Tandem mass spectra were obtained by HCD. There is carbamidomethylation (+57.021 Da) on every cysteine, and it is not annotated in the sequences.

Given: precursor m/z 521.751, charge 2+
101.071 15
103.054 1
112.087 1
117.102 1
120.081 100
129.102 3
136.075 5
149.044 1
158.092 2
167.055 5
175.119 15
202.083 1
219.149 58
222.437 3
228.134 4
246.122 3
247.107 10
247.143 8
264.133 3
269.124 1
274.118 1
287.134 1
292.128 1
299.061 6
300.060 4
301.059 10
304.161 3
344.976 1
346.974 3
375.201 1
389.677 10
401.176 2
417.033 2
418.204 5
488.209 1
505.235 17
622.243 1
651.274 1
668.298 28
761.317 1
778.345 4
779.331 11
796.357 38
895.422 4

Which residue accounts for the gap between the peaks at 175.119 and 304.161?
Peak-to-peak difference 129.042; matches glutamate (E), residue mass 129.043.

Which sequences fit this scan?
- FVQYSNER, very strong

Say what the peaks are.
101.071 [Imm-Q]; 112.087 [Imm-R-NH3]; 120.081 [Imm-F]; 136.075 [Imm-Y]; 158.092 [y1-NH3]; 175.119 [y1]; 202.083 [int SN]; 219.149 [a2]; 228.134 [int VQ]; 247.143 [b2]; 264.133 [int QY-CO]; 287.134 [y2-NH3]; 292.128 [int QY]; 304.161 [y2]; 375.201 [b3]; 389.677 [y6-H2O²⁺]; 401.176 [y3-NH3]; 418.204 [y3]; 488.209 [y4-NH3]; 505.235 [y4]; 651.274 [y5-NH3]; 668.298 [y5]; 778.345 [y6-H2O]; 779.331 [y6-NH3]; 796.357 [y6]; 895.422 [y7]